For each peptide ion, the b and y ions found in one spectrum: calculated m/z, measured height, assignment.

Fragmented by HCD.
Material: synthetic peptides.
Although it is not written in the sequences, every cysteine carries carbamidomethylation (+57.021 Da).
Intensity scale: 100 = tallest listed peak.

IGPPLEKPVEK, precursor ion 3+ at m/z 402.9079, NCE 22
147.1128 2% = y1, 171.1128 11% = b2, 365.2183 1% = b4, 470.2791 9% = y8(2+), 472.2766 3% = y4,
518.8055 59% = y9(2+), 547.3162 100% = y10(2+), 600.3715 1% = y5, 729.4141 2% = y6, 842.4982 1% = y7,
939.5510 8% = y8

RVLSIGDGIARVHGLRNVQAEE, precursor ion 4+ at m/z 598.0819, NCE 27
148.0604 52% = y1, 277.1030 6% = y2, 348.1401 3% = y3, 369.2609 2% = b3, 456.2929 14% = b4,
550.3008 2% = y15(3+), 569.3770 5% = b5, 605.6868 2% = b17(3+), 619.3724 2% = b12(2+), 626.3984 2% = b6,
638.7097 10% = b18(3+), 681.3959 68% = b19(3+), 687.9019 2% = b13(2+), 704.3762 1% = y12(2+), 705.0749 95% = b20(3+),
716.4126 1% = b14(2+), 739.8948 7% = y13(2+), 741.4254 8% = b7, 748.0891 100% = b21(3+), 798.4468 3% = b8,
824.9475 3% = y15(2+), 882.4610 1% = y16(2+), 910.9717 5% = y17(2+)

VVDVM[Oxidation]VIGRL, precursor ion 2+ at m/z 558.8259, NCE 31
132.1019 5% = y1, 199.1441 30% = b2, 314.1711 46% = b3, 345.2245 26% = y3, 352.7098 7% = y6(2+),
402.2440 5% = y7(2+), 413.2395 4% = b4, 458.3085 31% = y4, 509.2917 5% = y9(2+), 557.3770 38% = y5,
560.2748 6% = b5, 659.3433 2% = b6, 704.4124 48% = y6, 803.4808 25% = y7, 918.5077 100% = y8,
1017.5761 12% = y9

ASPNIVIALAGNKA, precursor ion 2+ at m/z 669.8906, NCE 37
159.0764 13% = b2, 218.1499 35% = y2, 332.1928 19% = y3, 370.1721 16% = b4, 379.2320 45% = y8(2+),
389.2143 61% = y4, 460.2514 68% = y5, 483.2562 19% = b5, 573.3355 52% = y6, 582.3246 10% = b6,
590.8561 10% = y12(2+), 644.3726 84% = y7, 757.4567 100% = y8, 856.5251 94% = y9, 969.6091 32% = y10,
1083.6521 26% = y11, 1180.7048 6% = y12